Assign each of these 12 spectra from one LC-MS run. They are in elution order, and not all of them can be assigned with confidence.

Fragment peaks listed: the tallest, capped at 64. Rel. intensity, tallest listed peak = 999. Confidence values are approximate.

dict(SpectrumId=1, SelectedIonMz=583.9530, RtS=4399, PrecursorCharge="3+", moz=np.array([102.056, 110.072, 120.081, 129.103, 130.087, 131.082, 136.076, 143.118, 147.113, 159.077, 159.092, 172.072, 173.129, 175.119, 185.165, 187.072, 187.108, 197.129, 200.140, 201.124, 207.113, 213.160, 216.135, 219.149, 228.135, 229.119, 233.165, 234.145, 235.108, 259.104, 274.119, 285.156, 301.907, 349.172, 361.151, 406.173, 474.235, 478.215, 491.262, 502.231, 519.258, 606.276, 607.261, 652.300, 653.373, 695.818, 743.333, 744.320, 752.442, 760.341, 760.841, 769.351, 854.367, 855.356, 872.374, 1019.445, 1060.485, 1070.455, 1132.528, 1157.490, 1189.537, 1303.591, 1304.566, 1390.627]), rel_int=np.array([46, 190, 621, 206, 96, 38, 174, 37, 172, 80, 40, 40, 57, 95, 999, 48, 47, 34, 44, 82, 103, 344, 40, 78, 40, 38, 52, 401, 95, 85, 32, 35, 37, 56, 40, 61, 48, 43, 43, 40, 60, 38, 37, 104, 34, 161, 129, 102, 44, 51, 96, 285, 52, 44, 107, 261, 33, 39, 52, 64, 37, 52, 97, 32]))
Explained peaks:
imm. E	102.056
imm. H	110.072
imm. F	120.081
y1-H2O+	129.103
y1-NH3+	130.087
y1+	147.113
int(GN)	172.072
a2+	185.165
int(NL-CO)	200.140
int(FS-CO)	207.113
b2+	213.160
y2-H2O+	216.135
int(NL)	228.135
y2+	234.145
int(FS)	235.108
int(SGN)	259.104
int(GNL)	285.156
y3+	349.172
int(FSGN)	406.173
y4+	478.215
y5+	606.276
y11++	652.300
y12++	695.818
y6+	743.333
y13-H2O++	760.341
y13-NH3++	760.841
y13++	769.351
y7-H2O+	854.367
y7-NH3+	855.356
y7+	872.374
y8+	1019.445
y9+	1132.528
y11+	1303.591
y12+	1390.627
Peptide call: IVFSGNLFQ[+0.9840]HQEDSK - about even; alternatively IVFSGNLFQHQ[+0.9840]EDSK - less likely

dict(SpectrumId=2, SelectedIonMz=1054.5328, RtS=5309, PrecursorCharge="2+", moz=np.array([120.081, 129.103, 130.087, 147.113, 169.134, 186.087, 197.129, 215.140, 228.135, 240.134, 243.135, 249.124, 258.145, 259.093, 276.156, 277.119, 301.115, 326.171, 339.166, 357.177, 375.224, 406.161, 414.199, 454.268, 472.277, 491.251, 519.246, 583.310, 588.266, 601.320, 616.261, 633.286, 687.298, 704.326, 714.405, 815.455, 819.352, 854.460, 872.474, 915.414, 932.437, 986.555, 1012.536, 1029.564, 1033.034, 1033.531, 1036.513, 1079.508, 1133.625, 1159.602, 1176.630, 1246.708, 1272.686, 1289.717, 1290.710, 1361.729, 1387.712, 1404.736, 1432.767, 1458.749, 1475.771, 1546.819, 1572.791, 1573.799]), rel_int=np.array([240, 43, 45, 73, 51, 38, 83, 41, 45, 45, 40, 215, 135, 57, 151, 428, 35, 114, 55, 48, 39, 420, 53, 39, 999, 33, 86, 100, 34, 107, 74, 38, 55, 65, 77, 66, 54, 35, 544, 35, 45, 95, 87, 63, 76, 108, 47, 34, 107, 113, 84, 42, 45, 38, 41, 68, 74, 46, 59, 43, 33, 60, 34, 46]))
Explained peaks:
imm. F	120.081
y1-H2O+	129.103
y1-NH3+	130.087
y1+	147.113
int(PV-CO)	169.134
int(NA)	186.087
int(PV)	197.129
int(TL)	215.140
int(LN)	228.135
int(EL)	243.135
a2+	249.124
y2-H2O+	258.145
int(EE)	259.093
y2+	276.156
b2+	277.119
int(NAD)	301.115
int(EPV)	326.171
int(ELN-H2O)	339.166
int(ELN)	357.177
y3+	375.224
b3+	406.161
int(LNAD)	414.199
y4-H2O+	454.268
y4+	472.277
a4+	491.251
b4+	519.246
y5-H2O+	583.310
y5+	601.320
b5-NH3+	616.261
b5+	633.286
b6-NH3+	687.298
b6+	704.326
y6+	714.405
y7+	815.455
b7+	819.352
y8-H2O+	854.460
y8+	872.474
b8-NH3+	915.414
b8+	932.437
y9-NH3+	1012.536
y9+	1029.564
b9+	1079.508
y10-NH3+	1159.602
y10+	1176.630
y11-NH3+	1272.686
y11+	1289.717
y11+ isotope	1290.710
y12-NH3+	1387.712
y12+	1404.736
y13-NH3+	1458.749
y13+	1475.771
y14-NH3+	1572.791
y14-NH3+ isotope	1573.799
Peptide call: FEELNADLFR[+0.9840]GTLEPVEK - almost certain
Theoretical neutral mass: 2107.0474 Da
Share of listed intensity explained: 88%
Residues the ladder does not order: F1-E2

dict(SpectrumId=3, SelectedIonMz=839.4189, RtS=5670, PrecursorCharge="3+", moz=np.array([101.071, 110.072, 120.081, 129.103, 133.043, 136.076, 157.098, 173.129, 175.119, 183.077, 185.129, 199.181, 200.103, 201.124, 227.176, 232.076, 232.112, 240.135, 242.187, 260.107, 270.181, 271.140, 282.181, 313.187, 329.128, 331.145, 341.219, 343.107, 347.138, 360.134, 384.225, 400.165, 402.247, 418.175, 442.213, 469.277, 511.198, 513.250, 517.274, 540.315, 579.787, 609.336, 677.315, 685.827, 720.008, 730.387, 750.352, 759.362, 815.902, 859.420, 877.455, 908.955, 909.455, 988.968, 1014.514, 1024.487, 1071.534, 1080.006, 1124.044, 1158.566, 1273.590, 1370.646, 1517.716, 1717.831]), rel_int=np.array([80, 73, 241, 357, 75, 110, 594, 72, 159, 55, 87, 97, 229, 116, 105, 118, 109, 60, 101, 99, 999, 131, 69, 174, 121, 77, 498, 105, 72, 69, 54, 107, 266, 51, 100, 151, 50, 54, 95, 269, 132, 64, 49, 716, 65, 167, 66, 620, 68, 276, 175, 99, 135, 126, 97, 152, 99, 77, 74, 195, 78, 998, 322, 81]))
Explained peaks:
imm. Q	101.071
imm. H	110.072
imm. F	120.081
a1+	129.103
imm. C(cam)	133.043
b1+	157.098
int(SI-CO)	173.129
y1+	175.119
int(IA)	185.129
int(AQ)	200.103
int(SI)	201.124
int(AC[+57.0215])	232.076
int(C[+57.0215]V-CO)	232.112
a2+	242.187
int(C[+57.0215]V)	260.107
b2+	270.181
int(AQA)	271.140
int(IAQ)	313.187
int(C[+57.0215]VS-H2O)	329.128
int(AC[+57.0215]V)	331.145
b3+	341.219
int(C[+57.0215]VS)	347.138
int(QAC[+57.0215])	360.134
int(IAQA)	384.225
y3+	402.247
int(AC[+57.0215]VS)	418.175
b4+	469.277
y4+	517.274
b5+	540.315
y10++	579.787
y12-NH3++	677.315
y12++	685.827
y6+	730.387
y13-H2O++	750.352
y13++	759.362
y14++	815.902
y15++	859.420
y7+	877.455
y16++	908.955
y16++ isotope	909.455
y17++	988.968
y8+	1014.514
y18++	1024.487
y9+	1071.534
y19-NH3++	1080.006
y20++	1124.044
y10+	1158.566
y11+	1273.590
y12+	1370.646
y13+	1517.716
y15+	1717.831
Peptide call: [+43.0058]-LIAQAC[+57.0215]VSIFPDSGHFNVDNIR - almost certain
Theoretical neutral mass: 2515.2278 Da
Share of listed intensity explained: 91%
Residues the ladder does not order: N17-V18, N20-I21

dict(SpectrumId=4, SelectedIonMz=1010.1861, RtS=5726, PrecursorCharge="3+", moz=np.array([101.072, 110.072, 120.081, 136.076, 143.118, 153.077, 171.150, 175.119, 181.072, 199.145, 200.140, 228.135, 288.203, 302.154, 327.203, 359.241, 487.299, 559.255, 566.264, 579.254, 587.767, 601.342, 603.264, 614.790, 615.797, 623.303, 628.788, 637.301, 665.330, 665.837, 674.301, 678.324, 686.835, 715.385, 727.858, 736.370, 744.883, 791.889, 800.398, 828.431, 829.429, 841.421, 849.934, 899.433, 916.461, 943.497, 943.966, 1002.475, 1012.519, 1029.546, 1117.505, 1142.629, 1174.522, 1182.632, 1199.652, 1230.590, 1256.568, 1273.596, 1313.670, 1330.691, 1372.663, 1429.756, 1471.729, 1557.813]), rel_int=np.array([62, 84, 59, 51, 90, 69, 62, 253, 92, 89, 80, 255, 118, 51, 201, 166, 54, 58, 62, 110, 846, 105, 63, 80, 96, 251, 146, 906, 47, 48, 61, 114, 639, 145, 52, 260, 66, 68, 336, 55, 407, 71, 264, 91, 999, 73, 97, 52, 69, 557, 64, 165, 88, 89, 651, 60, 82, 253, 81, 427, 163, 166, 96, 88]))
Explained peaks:
imm. Q	101.072
imm. H	110.072
a1+	153.077
int(VV-CO)	171.150
y1+	175.119
b1+	181.072
int(VV)	199.145
int(LN-CO)	200.140
int(LN)	228.135
y2+	288.203
int(MGL)	302.154
int(VVQ)	327.203
y3+	359.241
y4+	487.299
b10++	559.255
b11-NH3++	579.254
b11++	587.767
y5+	601.342
b5+	603.264
b12-NH3++	628.788
b12++	637.301
b6+	674.301
b13-NH3++	678.324
b13++	686.835
y6+	715.385
b14-NH3++	727.858
b14++	736.370
b15-NH3++	791.889
b15++	800.398
y7+	829.429
b16-NH3++	841.421
b16++	849.934
y8-NH3+	899.433
y8+	916.461
b18++	943.966
b9+	1002.475
y9-NH3+	1012.519
y9+	1029.546
b10+	1117.505
y10+	1142.629
b11+	1174.522
y11-NH3+	1182.632
y11+	1199.652
b12-NH3+	1256.568
b12+	1273.596
y12-NH3+	1313.670
y12+	1330.691
b13+	1372.663
y13+	1429.756
b14+	1471.729
y14+	1557.813
Peptide call: [+43.0058]-HVDAHATLNDGVVVQVMGLLSNNNQALR - almost certain
Theoretical neutral mass: 3027.5309 Da
Share of listed intensity explained: 91%
Residues the ladder does not order: V2-H5, T7-N9

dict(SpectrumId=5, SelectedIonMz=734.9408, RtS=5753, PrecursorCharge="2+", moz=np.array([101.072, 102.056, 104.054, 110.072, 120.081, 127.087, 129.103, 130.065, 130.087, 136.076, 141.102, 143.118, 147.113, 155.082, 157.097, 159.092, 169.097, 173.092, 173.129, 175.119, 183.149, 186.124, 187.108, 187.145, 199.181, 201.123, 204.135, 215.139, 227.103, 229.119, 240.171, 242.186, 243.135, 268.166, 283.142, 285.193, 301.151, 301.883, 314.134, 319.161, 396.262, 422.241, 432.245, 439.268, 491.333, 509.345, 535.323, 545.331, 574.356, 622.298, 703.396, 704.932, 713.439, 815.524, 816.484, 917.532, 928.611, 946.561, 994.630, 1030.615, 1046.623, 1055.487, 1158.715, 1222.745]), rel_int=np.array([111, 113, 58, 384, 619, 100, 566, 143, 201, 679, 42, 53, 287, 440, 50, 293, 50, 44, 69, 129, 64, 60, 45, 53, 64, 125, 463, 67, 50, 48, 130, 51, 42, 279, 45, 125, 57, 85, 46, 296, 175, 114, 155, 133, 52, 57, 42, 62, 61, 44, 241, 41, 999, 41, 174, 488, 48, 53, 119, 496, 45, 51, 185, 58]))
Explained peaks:
y1-H2O+	129.103
y1-NH3+	130.087
y1+	147.113
y2-H2O+	186.124
y2-NH3+	187.108
y2+	204.135
y3-H2O+	301.151
y3+	319.161
b4-NH3+	422.241
y4+	432.245
b4+	439.268
b5-NH3+	535.323
y5+	545.331
y7+	703.396
y8+	816.484
y9+	917.532
y10+	1030.615
y11+	1158.715
Peptide call: [+43.0058]-PGIKLTLSALLDGK - highly likely
Theoretical neutral mass: 1467.8661 Da
Share of listed intensity explained: 38%
Residues the ladder does not order: P1-I3, S8-A9

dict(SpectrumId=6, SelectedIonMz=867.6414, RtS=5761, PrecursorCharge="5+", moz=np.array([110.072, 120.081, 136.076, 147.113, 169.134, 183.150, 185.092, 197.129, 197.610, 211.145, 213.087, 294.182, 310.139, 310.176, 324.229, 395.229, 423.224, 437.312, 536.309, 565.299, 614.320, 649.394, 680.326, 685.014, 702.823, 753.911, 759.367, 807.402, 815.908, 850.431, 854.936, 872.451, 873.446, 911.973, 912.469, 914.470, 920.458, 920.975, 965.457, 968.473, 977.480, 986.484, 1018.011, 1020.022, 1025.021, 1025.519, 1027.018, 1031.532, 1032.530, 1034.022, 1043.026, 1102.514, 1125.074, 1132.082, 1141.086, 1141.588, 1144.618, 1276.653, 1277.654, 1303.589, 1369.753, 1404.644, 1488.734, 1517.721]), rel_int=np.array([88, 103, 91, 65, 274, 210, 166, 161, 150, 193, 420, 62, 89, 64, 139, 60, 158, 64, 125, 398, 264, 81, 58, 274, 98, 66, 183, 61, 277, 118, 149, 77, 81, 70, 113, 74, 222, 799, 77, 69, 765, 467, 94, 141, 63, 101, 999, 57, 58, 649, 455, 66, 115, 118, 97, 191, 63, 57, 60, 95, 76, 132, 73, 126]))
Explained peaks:
imm. H	110.072
imm. Y	136.076
y1+	147.113
int(PV-CO)	169.134
int(PI-CO)	183.150
int(PD-CO)	185.092
int(PV)	197.129
int(PI)	211.145
int(PD)	213.087
int(PVP)	294.182
int(PDP)	310.139
y2+	310.176
int(PIL)	324.229
int(PDPI)	423.224
int(PILL)	437.312
int(PDPIL)	536.309
y5+	565.299
y17+++	614.320
int(PDPILL)	649.394
y6+	680.326
y19+++	685.014
y13++	702.823
b13-H2O++	753.911
y14++	759.367
y15-NH3++	807.402
y15++	815.908
y8+	850.431
b15-H2O++	854.936
y16++	872.451
y17-H2O++	911.973
y17-NH3++	912.469
b8-H2O+	914.470
b16-H2O++	920.458
y17++	920.975
y9+	965.457
b17-H2O++	977.480
b17++	986.484
y19-H2O++	1018.011
y19++	1027.018
b18-H2O++	1034.022
b18++	1043.026
y10+	1102.514
y21++	1125.074
b20-H2O++	1132.082
b20++	1141.086
b20++ isotope	1141.588
y12+	1303.589
b12-H2O+	1369.753
y13+	1404.644
y14+	1517.721
Peptide call: EPILNIHDLTQIHSDMNLPVPDPILLTNSHDGLDGPTYK via the M+1 peak - highly likely
Theoretical neutral mass: 4332.1736 Da
Share of listed intensity explained: 90%
Residues the ladder does not order: E1-N17, P19-V20, P21-D22, N28-S29, G32-L33, G35-T37

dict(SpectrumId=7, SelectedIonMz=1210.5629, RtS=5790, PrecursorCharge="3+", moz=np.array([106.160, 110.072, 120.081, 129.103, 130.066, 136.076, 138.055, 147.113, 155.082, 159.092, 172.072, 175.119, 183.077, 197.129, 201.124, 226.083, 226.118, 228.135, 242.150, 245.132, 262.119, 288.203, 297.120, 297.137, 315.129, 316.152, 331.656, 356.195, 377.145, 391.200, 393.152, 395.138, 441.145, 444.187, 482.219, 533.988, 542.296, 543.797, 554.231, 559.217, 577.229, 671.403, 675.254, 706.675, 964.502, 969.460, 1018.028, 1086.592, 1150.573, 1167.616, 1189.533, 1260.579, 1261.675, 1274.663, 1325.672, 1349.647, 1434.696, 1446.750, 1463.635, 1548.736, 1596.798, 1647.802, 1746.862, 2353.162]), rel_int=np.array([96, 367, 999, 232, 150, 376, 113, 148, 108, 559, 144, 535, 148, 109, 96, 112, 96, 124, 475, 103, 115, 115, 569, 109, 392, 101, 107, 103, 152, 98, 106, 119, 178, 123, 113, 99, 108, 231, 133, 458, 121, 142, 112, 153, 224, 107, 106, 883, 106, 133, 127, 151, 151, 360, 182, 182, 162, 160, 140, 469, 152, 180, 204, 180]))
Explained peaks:
imm. H	110.072
imm. F	120.081
imm. Y	136.076
int(PG)	155.082
imm. W	159.092
int(GN)	172.072
y1+	175.119
b2-H2O+	183.077
int(IN)	228.135
int(QL)	242.150
int(NF)	262.119
y2+	288.203
b3-H2O+	297.120
b3+	315.129
int(INQ)	356.195
int(NFD)	377.145
b4-H2O+	444.187
y9++	543.797
b5-H2O+	559.217
b5+	577.229
y5+	671.403
y9+	1086.592
y11+	1274.663
y12+	1434.696
y13+	1548.736
y14+	1647.802
y15+	1746.862
Peptide call: EANFDINQLYDC[+57.0215]NWVVVNC[+57.0215]STPGNFFHVLR via the M+1 peak - highly likely
Theoretical neutral mass: 3627.6664 Da
Share of listed intensity explained: 64%
Residues the ladder does not order: E1-N3, F4-D5, I6-V15, S20-T21, P22-F25, F26-V28

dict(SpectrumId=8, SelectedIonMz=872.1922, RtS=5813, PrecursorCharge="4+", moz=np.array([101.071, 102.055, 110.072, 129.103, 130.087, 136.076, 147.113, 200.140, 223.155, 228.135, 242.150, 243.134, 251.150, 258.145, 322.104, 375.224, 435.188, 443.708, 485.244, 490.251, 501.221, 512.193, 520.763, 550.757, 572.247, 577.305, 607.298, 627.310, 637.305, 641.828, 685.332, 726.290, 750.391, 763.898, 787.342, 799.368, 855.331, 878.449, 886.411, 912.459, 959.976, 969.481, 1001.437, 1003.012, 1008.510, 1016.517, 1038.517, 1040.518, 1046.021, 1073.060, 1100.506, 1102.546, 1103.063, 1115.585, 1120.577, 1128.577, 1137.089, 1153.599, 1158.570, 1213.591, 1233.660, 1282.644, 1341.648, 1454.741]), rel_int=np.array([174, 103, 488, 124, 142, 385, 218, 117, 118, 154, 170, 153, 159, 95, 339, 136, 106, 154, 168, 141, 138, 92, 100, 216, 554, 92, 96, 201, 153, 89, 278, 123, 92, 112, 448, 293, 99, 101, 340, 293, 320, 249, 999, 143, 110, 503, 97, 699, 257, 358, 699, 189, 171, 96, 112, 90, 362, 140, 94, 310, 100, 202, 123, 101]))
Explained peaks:
imm. Q	101.071
imm. E	102.055
imm. H	110.072
y1-H2O+	129.103
y1-NH3+	130.087
imm. Y	136.076
y1+	147.113
int(IN-CO)	200.140
int(IH-CO)	223.155
int(IN)	228.135
int(LQ)	242.150
int(LE)	243.134
int(IH)	251.150
y2-H2O+	258.145
b2+	322.104
y3+	375.224
b3+	435.188
y7++	443.708
b8++	485.244
y4+	490.251
y8++	501.221
int(DVC[+57.0215]H)	512.193
b9++	520.763
y9++	550.757
b4+	572.247
b10++	577.305
y10++	607.298
y5+	627.310
b11++	641.828
b5+	685.332
y6+	787.342
b6+	799.368
y7+	886.411
b7+	912.459
b17++	959.976
b8+	969.481
y8+	1001.437
b18++	1016.517
b9+	1040.518
y18++	1046.021
b19++	1073.060
y9+	1100.506
b20-NH3++	1128.577
b20++	1137.089
b10+	1153.599
y20-NH3++	1158.570
y10+	1213.591
b11+	1282.644
y11+	1341.648
y12+	1454.741
Peptide call: [+43.0058]-DYIHINIGALELSANHNILQIVDVC[+57.0215]HDVEK - almost certain
Theoretical neutral mass: 3484.7409 Da
Share of listed intensity explained: 88%
Residues the ladder does not order: D1-Y2, S13-N17, V28-E29

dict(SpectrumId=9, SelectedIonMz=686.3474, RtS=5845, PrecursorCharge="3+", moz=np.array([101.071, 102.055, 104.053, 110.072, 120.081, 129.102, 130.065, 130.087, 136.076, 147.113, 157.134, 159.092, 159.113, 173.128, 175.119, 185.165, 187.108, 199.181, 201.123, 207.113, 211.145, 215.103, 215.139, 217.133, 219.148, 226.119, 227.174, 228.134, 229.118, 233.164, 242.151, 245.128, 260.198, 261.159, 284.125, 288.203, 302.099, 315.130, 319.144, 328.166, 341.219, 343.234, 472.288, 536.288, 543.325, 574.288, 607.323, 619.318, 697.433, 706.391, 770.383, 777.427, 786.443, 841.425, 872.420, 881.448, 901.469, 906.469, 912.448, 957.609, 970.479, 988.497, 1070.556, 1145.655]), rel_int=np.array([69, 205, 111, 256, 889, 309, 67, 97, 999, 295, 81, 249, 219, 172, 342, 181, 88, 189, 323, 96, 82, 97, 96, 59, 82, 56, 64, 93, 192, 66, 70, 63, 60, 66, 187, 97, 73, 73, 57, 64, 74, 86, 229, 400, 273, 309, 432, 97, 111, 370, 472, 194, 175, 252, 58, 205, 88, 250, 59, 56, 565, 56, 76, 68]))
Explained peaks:
imm. E	102.055
imm. M	104.053
imm. F	120.081
imm. Y	136.076
int(SV-CO)	159.113
int(TV-CO)	173.128
y1+	175.119
int(SV)	187.108
int(TV)	201.123
int(VD)	215.103
a2+	217.133
int(VE)	229.118
b2+	245.128
y2+	288.203
b3-H2O+	328.166
y4-CH4SO+	472.288
y4+	536.288
y5-CH4SO+	543.325
b5+	574.288
y5+	607.323
y6-CH4SO+	706.391
y6+	770.383
y7-CH4SO+	777.427
b7+	786.443
y7+	841.425
b8+	901.469
y8-CH4SO+	906.469
y8+	970.479
b9+	988.497
Peptide call: PFTVEIVDSVEAYATM[+15.9949]LR - almost certain
Theoretical neutral mass: 2056.0187 Da
Share of listed intensity explained: 67%
Residues the ladder does not order: P1-F2, T3-E5, I6-V7, T15-M16

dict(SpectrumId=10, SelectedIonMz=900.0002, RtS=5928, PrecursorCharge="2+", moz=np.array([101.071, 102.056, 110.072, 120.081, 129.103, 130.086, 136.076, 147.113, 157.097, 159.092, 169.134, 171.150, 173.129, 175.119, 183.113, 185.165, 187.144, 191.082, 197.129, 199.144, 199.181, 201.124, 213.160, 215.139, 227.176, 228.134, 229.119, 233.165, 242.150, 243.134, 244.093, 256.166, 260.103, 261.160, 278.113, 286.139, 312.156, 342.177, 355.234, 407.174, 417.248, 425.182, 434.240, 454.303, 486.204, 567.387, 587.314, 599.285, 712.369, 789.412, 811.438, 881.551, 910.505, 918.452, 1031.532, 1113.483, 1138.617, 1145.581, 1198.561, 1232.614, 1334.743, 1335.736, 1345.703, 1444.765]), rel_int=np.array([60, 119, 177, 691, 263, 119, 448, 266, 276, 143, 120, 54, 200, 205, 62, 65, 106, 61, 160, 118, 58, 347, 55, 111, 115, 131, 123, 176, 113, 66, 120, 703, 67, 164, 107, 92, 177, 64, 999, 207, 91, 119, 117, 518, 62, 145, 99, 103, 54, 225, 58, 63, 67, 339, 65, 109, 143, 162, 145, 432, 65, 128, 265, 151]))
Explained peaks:
imm. E	102.056
a1+	129.103
b1+	157.097
int(VV-CO)	171.150
int(IS-CO)	173.129
y1+	175.119
int(IS-H2O)	183.113
int(VI-CO)	185.165
int(VV)	199.144
int(IS)	201.124
int(VI)	213.160
int(IE-CO)	215.139
int(NI)	228.134
int(EV)	229.119
int(IE)	243.134
b2+	256.166
int(GEV)	286.139
b3+	355.234
y3+	417.248
b4+	454.303
b5+	567.387
y7+	789.412
b8+	881.551
y8+	918.452
y9+	1031.532
y10+	1145.581
y11+	1232.614
y12+	1345.703
y13+	1444.765
Peptide call: [+43.0058]-LVVVISNIESGEVLER - almost certain
Theoretical neutral mass: 1797.9836 Da
Share of listed intensity explained: 56%
Residues the ladder does not order: S10-V13, L14-E15
Probably co-isolated: YSPDC[+57.0215]IIIVVSNPVDILTYVTWK [z=3] - y1+ 147.113, y3+ 434.240, y7+ 910.505, y9+ 1138.617, y11+ 1334.743

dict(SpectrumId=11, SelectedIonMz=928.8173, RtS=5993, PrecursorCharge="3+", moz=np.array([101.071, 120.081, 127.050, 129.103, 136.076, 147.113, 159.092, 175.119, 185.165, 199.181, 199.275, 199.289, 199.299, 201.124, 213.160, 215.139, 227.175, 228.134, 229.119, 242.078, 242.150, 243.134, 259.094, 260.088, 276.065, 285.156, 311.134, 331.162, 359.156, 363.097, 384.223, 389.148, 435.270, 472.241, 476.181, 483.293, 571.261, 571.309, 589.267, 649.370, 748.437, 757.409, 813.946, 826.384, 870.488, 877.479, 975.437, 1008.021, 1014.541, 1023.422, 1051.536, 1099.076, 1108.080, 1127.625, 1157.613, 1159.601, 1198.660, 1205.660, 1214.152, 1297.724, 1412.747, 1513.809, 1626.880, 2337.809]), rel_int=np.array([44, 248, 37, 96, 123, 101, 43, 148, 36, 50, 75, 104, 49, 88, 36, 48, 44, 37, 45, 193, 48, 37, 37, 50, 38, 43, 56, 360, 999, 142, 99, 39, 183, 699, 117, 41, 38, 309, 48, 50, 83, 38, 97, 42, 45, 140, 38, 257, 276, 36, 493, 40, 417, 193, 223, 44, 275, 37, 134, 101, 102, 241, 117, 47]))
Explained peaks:
imm. F	120.081
y1+	175.119
int(VL-CO)	185.165
int(LI-CO)	199.181
int(LS)	201.124
int(VL)	213.160
int(IT)	215.139
int(LI)	227.175
int(DL)	229.119
b2+	259.094
int(C[+57.0215]D)	276.065
int(SC[+57.0215]D)	363.097
int(C[+57.0215]DL)	389.148
y3+	435.270
int(LSC[+57.0215]D)	476.181
y5+	649.370
y6+	748.437
y13++	757.409
y14++	813.946
y15++	870.488
y7+	877.479
y17++	1008.021
y8+	1014.541
y18++	1051.536
y19-H2O++	1099.076
y19++	1108.080
y9+	1127.625
y20++	1157.613
y10+	1198.660
y21++	1214.152
y11+	1297.724
y12+	1412.747
y13+	1513.809
y14+	1626.880
Peptide call: [+42.0106]-TDVLVLSC[+57.0215]DLITDVALHEVVDLFR - almost certain
Theoretical neutral mass: 2783.4415 Da
Share of listed intensity explained: 54%
Residues the ladder does not order: T1-D2, C8-D9, V20-D21, L22-F23

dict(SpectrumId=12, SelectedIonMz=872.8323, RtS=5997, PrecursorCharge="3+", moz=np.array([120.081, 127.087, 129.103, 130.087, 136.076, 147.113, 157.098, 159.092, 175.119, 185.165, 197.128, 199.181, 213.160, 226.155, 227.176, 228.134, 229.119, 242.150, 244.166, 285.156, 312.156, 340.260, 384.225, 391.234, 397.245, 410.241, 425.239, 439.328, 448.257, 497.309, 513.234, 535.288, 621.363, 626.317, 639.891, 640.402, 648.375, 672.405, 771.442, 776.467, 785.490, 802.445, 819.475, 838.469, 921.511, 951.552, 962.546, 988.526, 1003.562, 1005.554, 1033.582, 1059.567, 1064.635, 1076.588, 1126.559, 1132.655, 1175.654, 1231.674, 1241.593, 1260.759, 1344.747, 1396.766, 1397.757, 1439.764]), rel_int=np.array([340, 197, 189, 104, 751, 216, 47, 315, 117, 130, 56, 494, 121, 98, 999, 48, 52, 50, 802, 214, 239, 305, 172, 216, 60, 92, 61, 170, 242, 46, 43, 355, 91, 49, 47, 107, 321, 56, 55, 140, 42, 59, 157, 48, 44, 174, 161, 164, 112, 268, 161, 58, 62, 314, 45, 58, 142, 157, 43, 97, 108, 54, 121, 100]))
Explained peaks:
imm. F	120.081
y1-H2O+	129.103
y1-NH3+	130.087
imm. Y	136.076
y1+	147.113
imm. W	159.092
int(IV-CO)	185.165
int(PV)	197.128
a2+	199.181
int(IV)	213.160
y2-H2O+	226.155
b2+	227.176
int(DI)	229.119
y2+	244.166
int(PVD)	312.156
b3+	340.260
y3+	391.234
y7++	410.241
int(PVDI)	425.239
b4+	439.328
y4+	448.257
y5+	535.288
b6+	640.402
y6+	648.375
y7-NH3+	802.445
y7+	819.475
b9+	951.552
y8-NH3+	988.526
y8+	1005.554
y9-NH3+	1059.567
b10+	1064.635
y9+	1076.588
y10+	1175.654
b12-H2O+	1260.759
y12+	1439.764
Peptide call: LLIVSNPVDILTYVAWK[+43.0058]ISGFPK - almost certain
Theoretical neutral mass: 2615.4727 Da
Share of listed intensity explained: 76%
Residues the ladder does not order: S5-N6, P7-D9, T12-Y13

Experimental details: This sample is of Homo sapiens origin. Sample details: material: saliva; clinical group: healthy; fraction: 1. Digest: trypsin. Fragmentation by HCD.